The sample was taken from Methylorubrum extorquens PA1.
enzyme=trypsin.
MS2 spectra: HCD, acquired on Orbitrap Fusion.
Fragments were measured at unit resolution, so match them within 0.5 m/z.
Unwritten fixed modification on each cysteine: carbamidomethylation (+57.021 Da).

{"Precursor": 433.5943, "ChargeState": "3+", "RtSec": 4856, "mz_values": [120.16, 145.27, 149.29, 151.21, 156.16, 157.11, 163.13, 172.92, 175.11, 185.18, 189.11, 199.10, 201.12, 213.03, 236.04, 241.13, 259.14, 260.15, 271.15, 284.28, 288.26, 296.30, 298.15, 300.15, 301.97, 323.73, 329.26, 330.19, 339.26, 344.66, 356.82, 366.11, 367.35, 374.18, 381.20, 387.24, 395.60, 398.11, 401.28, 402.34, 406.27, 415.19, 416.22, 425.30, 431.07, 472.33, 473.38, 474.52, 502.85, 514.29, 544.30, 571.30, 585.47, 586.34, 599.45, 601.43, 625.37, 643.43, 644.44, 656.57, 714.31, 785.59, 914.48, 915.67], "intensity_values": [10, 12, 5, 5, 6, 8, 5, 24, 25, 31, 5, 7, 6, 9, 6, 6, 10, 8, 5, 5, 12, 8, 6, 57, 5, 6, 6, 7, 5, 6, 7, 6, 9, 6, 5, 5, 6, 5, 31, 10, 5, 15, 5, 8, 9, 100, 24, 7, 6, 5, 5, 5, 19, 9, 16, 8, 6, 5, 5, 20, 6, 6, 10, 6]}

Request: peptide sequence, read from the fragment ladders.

Precursor record: m/z 433.5943 | charge 3+ | neutral mass 1297.761 Da.

For the y series, read from the C-terminus and start from water plus a proton (19.018):
y1 175.11: +156.09 = R
y2 288.26: +113.15 = L/I
y3 401.28: +113.02 = L/I
y4 472.33: +71.05 = A
y5 585.47: +113.14 = L/I
y6 656.57: +71.10 = A
y7 785.59: +129.02 = E
y8 914.48: +128.89 = E
Remainder from the last y ion to MH+: 384.29 = an open gap

b series | from N-terminus | start H+ (1.007):
b2 213.03: +212.02 = possibly D + P, or L/I + V (order not shown)
b? 514.29: +301.26 = possibly D + W (order not shown)
b? 643.43: +129.14 = E
b? 714.31: +70.88 = A

The complement of y 914.48 lies 172.27 from b 213.03: possibly A + T, or D + G (order not shown)

Sequence with mass gaps: (212.02 Da)(172.27 Da)EEALALLR. Read L as L or I.

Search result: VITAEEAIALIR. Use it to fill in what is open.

Gap 212.02 -> VI (212.152)
Gap 172.27 -> TA (172.085)
Total: 1297.761 Da calculated, 1297.761 Da from the precursor.

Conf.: almost certain
Peak assignments: y4 (472.33), y3 (401.28), a2 (185.18), y1 (175.11), y4 M+1 (473.38), y6 (656.57), y5 (585.47), y2 (288.26), y8 (914.48), y3 M+1 (402.34), b4-H2O (367.35), b2 (213.03), y5 M+1 (586.34), b3-H2O (296.30), y1-H2O (157.11), b7 (714.31), y8 M+1 (915.67), y7 (785.59), b6-H2O (625.37), b5 (514.29), y2-NH3 (271.15), b6 (643.43)